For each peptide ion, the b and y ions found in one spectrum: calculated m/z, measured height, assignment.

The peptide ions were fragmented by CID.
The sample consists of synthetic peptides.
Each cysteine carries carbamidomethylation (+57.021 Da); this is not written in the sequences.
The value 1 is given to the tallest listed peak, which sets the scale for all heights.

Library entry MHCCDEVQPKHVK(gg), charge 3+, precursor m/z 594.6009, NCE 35
261.156: I = 0.17 y1,
269.107: I = 0.28 b2,
313.193: I = 0.02 y4(2+),
360.224: I = 0.08 y2,
361.719: I = 0.10 y5(2+),
417.122: I = 0.10 b6(2+),
429.137: I = 0.11 b3,
466.657: I = 0.08 b7(2+),
475.283: I = 0.15 y7(2+),
497.283: I = 0.06 y3,
530.686: I = 0.11 b8(2+),
539.804: I = 0.12 y8(2+),
579.212: I = 0.18 b9(2+),
589.168: I = 0.16 b4,
625.378: I = 0.06 y4,
643.260: I = 0.02 b10(2+),
677.333: I = 0.16 y10(2+),
704.195: I = 0.13 b5,
711.789: I = 0.04 b11(2+),
722.431: I = 0.42 y5,
757.348: I = 1.00 y11(2+),
761.323: I = 0.31 b12(2+),
825.877: I = 0.20 y12(2+),
833.237: I = 0.33 b6,
850.489: I = 0.04 y6,
932.306: I = 0.08 b7,
1060.365: I = 0.07 b8,
1078.600: I = 0.01 y8

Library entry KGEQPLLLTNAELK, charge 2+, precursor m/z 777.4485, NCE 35
260.197: I = 0.10 y2,
315.166: I = 0.06 b3,
389.239: I = 0.02 y3,
440.269: I = 0.01 b8(2+),
443.225: I = 0.07 b4,
460.277: I = 0.04 y4,
540.278: I = 0.02 b5,
547.814: I = 0.02 b10(2+),
556.340: I = 0.05 y10(2+),
574.320: I = 0.09 y5,
583.332: I = 0.18 b11(2+),
620.369: I = 0.01 y11(2+),
647.854: I = 0.04 b12(2+),
653.362: I = 0.11 b6,
675.367: I = 0.28 y6,
684.890: I = 0.01 y12(2+),
704.396: I = 0.03 b13(2+),
713.401: I = 0.03 y13(2+),
766.446: I = 0.21 b7,
788.451: I = 0.24 y7,
879.530: I = 0.23 b8,
901.535: I = 0.19 y8,
980.578: I = 0.09 b9,
1014.619: I = 0.07 y9,
1094.620: I = 0.10 b10,
1111.672: I = 1.00 y10,
1165.658: I = 0.08 b11,
1239.731: I = 0.10 y11,
1294.700: I = 0.47 b12,
1368.773: I = 0.05 y12,
1407.784: I = 0.21 b13,
1425.795: I = 0.22 y13

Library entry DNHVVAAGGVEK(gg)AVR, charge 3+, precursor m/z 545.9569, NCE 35
175.119: I = 0.23 y1,
230.077: I = 0.03 b2,
274.187: I = 0.29 y2,
294.185: I = 0.08 y4(2+),
345.224: I = 0.44 y3,
354.177: I = 0.05 b7(2+),
358.706: I = 0.16 y5(2+),
367.136: I = 0.20 b3,
382.688: I = 0.02 b8(2+),
408.240: I = 0.20 y6(2+),
411.199: I = 0.17 b9(2+),
436.751: I = 0.16 y7(2+),
460.733: I = 0.16 b10(2+),
465.262: I = 0.26 y8(2+),
466.204: I = 0.37 b4,
500.780: I = 0.24 y9(2+),
525.254: I = 0.07 b11(2+),
536.299: I = 0.31 y10(2+),
565.273: I = 0.22 b5,
585.833: I = 0.38 y11(2+),
587.362: I = 0.55 y4,
635.367: I = 0.42 y12(2+),
636.310: I = 0.20 b6,
646.323: I = 0.13 b12(2+),
681.842: I = 0.17 b13(2+),
703.897: I = 0.27 y13(2+),
707.347: I = 0.22 b7,
716.405: I = 1.00 y5,
731.376: I = 0.19 b14(2+),
764.369: I = 0.13 b8,
815.473: I = 0.07 y6,
821.390: I = 0.55 b9,
872.495: I = 0.09 y7,
920.458: I = 0.20 b10,
929.516: I = 0.10 y8,
1000.553: I = 0.02 y9,
1049.501: I = 0.08 b11

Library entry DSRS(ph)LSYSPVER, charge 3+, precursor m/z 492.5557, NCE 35
175.119: I = 0.03 y1,
250.645: I = 0.44 y4(2+),
294.161: I = 0.28 y5(2+),
304.162: I = 0.04 y2,
320.129: I = 0.01 b5(2+),
363.645: I = 0.06 b6(2+),
375.693: I = 0.13 y6(2+),
403.230: I = 0.12 y3,
419.209: I = 0.12 y7(2+),
445.176: I = 0.10 b7(2+),
475.751: I = 0.04 y8(2+),
500.283: I = 1.00 y4,
526.166: I = 0.03 b4,
537.219: I = 0.01 b9(2+),
587.315: I = 0.40 y5,
637.300: I = 0.01 y10(2+),
639.250: I = 0.09 b5,
651.274: I = 0.01 b11(2+),
726.282: I = 0.07 b6,
750.378: I = 0.12 y6,
837.410: I = 0.03 y7,
889.345: I = 0.06 b7,
976.377: I = 0.06 b8

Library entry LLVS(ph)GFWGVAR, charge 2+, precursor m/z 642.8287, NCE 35
227.175: I = 0.33 b2,
246.156: I = 0.28 y2,
294.666: I = 0.13 y5(2+),
326.244: I = 0.13 b3,
345.224: I = 0.14 y3,
368.200: I = 0.03 y6(2+),
402.246: I = 0.68 y4,
493.242: I = 0.20 b4,
529.745: I = 1.00 y9(2+),
550.264: I = 0.13 b5,
586.287: I = 0.60 y10(2+),
588.325: I = 0.84 y5,
697.332: I = 0.12 b6,
735.394: I = 0.18 y6,
792.415: I = 0.46 y7,
883.411: I = 0.11 b7,
940.433: I = 0.03 b8,
959.414: I = 0.59 y8,
1039.501: I = 0.11 b9,
1058.482: I = 0.41 y9,
1110.538: I = 0.12 b10,
1171.566: I = 0.02 y10

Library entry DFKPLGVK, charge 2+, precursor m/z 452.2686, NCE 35
147.113: I = 0.02 y1,
263.103: I = 0.02 b2,
303.203: I = 0.02 y3,
321.221: I = 0.08 y6(2+),
394.755: I = 1.00 y7(2+),
513.340: I = 0.46 y5,
641.434: I = 0.15 y6,
757.424: I = 0.04 b7

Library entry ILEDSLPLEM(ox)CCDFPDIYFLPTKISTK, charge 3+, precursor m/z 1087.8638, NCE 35
471.245: I = 0.01 b4,
558.277: I = 0.02 b5,
599.348: I = 0.01 y10(2+),
671.361: I = 0.07 b6,
761.929: I = 0.03 y13(2+),
774.472: I = 0.06 y7,
835.464: I = 0.03 y14(2+),
881.498: I = 0.01 b8,
887.556: I = 0.01 y8,
1010.540: I = 0.02 b9,
1034.625: I = 0.01 y9,
1053.008: I = 0.02 y17(2+),
1126.525: I = 0.05 y18(2+),
1191.047: I = 0.02 y19(2+),
1247.589: I = 0.02 y20(2+),
1296.115: I = 1.00 y21(2+),
1352.657: I = 0.06 y22(2+),
1396.173: I = 0.03 y23(2+),
1453.687: I = 0.07 y24(2+),
1518.208: I = 0.08 y25(2+)

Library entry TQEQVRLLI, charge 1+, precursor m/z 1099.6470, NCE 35
359.156: I = 0.03 b3,
487.215: I = 0.09 b4,
514.371: I = 0.11 y4,
586.283: I = 0.14 b5,
613.440: I = 0.10 y5,
741.498: I = 1.00 y6,
742.384: I = 0.87 b6,
855.468: I = 0.28 b7,
870.541: I = 0.11 y7,
968.552: I = 0.63 b8,
998.599: I = 0.14 y8

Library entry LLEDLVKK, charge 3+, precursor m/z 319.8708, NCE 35
147.113: I = 0.01 y1,
227.175: I = 0.18 b2,
244.184: I = 0.15 y4(2+),
275.208: I = 0.02 y2,
301.697: I = 0.05 y5(2+),
366.219: I = 0.69 y6(2+),
374.276: I = 0.02 y3,
422.761: I = 1.00 y7(2+),
471.245: I = 0.04 b4,
602.387: I = 0.01 y5

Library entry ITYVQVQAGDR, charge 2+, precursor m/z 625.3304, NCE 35
215.139: I = 0.07 b2,
290.146: I = 0.04 y2,
347.167: I = 0.23 y3,
378.202: I = 0.13 b3,
387.199: I = 0.04 y7(2+),
418.204: I = 0.41 y4,
436.733: I = 0.05 y8(2+),
477.271: I = 0.26 b4,
518.265: I = 0.52 y9(2+),
546.263: I = 0.64 y5,
568.788: I = 0.17 y10(2+),
605.329: I = 0.25 b5,
645.331: I = 0.57 y6,
704.398: I = 0.32 b6,
773.390: I = 1.00 y7,
832.456: I = 0.21 b7,
872.458: I = 0.49 y8,
903.493: I = 0.15 b8,
960.515: I = 0.06 b9,
1035.522: I = 0.45 y9,
1075.542: I = 0.05 b10,
1136.569: I = 0.04 y10